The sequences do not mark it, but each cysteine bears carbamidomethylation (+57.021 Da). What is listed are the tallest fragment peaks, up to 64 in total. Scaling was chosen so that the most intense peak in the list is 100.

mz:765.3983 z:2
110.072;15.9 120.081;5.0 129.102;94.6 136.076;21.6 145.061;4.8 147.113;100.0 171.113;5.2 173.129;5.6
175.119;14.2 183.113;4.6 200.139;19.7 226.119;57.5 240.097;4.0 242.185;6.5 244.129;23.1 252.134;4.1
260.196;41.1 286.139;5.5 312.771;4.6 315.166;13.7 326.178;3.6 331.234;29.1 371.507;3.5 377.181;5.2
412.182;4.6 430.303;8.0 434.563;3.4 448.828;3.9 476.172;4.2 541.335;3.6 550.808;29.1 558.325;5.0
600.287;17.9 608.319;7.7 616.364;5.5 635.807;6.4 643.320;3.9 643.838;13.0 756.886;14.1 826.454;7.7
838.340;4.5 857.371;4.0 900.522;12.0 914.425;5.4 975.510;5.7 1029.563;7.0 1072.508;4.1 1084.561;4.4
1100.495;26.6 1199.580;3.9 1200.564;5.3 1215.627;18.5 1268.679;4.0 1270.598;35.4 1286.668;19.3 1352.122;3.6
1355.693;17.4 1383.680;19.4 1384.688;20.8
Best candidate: GSVADAEQRGEVALK
Reliability: very strong
Close rivals: none found
Elemental formula: C63H108N20O24
Explained intensity: 79%
Bond coverage: 11 of 14
Organism: Capra hircus
Marked peaks: 129.102 (y1-H2O), 145.061 (b2), 147.113 (y1), 171.113 (internal VA), 226.119 (b3-H2O), 242.185 (y2-H2O), 244.129 (b3), 260.196 (y2), 286.139 (internal VAD), 315.166 (b4), 331.234 (y3), 412.182 (b5-H2O), 430.303 (y4), 541.335 (y5-H2O), 550.808 (y10^2+), 600.287 (b12^2+), 608.319 (y11^2+), 616.364 (y6), 635.807 (b13^2+), 643.838 (y12^2+), 756.886 (precursor-NH3^2+), 900.522 (y8), 914.425 (b9), 1029.563 (y9), 1100.495 (b11), 1199.580 (b12), 1215.627 (y11), 1270.598 (b13), 1286.668 (y12), 1355.693 (a14), 1383.680 (b14), 1384.688 (b14 isotope)

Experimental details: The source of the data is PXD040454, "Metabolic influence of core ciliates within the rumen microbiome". In terms of species, the sample is from Capra hircus. Sample conditions: material: rumen fluid. Proteins were subjected to digestion with trypsin. The instrument in this experiment was Q Exactive HF.